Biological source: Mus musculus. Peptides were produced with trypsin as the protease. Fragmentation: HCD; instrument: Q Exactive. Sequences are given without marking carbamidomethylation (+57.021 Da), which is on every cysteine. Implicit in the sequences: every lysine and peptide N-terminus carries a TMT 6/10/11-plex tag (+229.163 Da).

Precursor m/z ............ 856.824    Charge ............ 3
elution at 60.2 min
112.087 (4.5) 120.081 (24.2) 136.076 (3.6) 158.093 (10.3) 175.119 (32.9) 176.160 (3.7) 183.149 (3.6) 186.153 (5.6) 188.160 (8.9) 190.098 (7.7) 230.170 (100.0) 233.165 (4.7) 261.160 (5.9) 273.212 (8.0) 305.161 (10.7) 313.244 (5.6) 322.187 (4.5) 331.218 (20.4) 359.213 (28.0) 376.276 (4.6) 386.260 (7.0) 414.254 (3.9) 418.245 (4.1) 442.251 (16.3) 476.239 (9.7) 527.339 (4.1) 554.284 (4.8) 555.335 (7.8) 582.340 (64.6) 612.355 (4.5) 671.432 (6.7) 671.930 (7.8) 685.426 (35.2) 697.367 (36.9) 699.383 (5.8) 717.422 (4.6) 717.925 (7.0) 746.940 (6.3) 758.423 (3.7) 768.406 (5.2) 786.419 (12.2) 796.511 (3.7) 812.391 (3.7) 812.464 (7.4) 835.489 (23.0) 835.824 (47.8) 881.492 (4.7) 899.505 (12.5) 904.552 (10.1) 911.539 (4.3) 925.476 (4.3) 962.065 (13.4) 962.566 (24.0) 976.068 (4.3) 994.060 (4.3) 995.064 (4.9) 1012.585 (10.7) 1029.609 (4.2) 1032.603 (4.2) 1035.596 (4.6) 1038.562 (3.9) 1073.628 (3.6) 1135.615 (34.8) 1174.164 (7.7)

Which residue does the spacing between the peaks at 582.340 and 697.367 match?
Gap of 115.027 observed, consistent with residue mass 115.027 for aspartate (D).

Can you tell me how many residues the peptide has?
Number of residues: 18.

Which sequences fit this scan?
EM(+15.99)LGSSLIKPLLDDFLFR
Assignment confidence: 99%

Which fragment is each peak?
{"112.087": "Imm-R-NH3", "120.081": "Imm-F", "158.093": "y1-NH3", "175.119": "y1", "230.170": "whole tag", "305.161": "y2-NH3", "322.187": "y2", "331.218": "a1", "359.213": "b1", "418.245": "y3-NH3", "442.251": "b2-CH4SO", "554.284": "int PLLDD", "555.335": "b3-CH4SO", "582.340": "y4", "612.355": "b4-CH4SO", "697.367": "y5", "699.383": "b5-CH4SO", "717.422": "b9 2+", "717.925": "b9 2+ iso1", "746.940": "y10 2+", "786.419": "b6-CH4SO", "812.391": "y6", "835.489": "precursor-CH4SO 3+", "835.824": "precursor-CH4SO 3+ iso1", "899.505": "b7-CH4SO", "925.476": "y7", "994.060": "b14 2+", "1012.585": "b8-CH4SO", "1038.562": "y8", "1135.615": "y9"}

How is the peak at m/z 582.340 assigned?
The signal at m/z 582.340 corresponds to y4, namely the last 4 residues (FLFR), charge 1+.

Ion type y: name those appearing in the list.
y1, y2, y4, y5, y6, y7, y8, y9 and y10.

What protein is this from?
Ubiquitin carboxyl-terminal hydrolase 24 (Usp24, B1AY13), residues 1582 to 1599.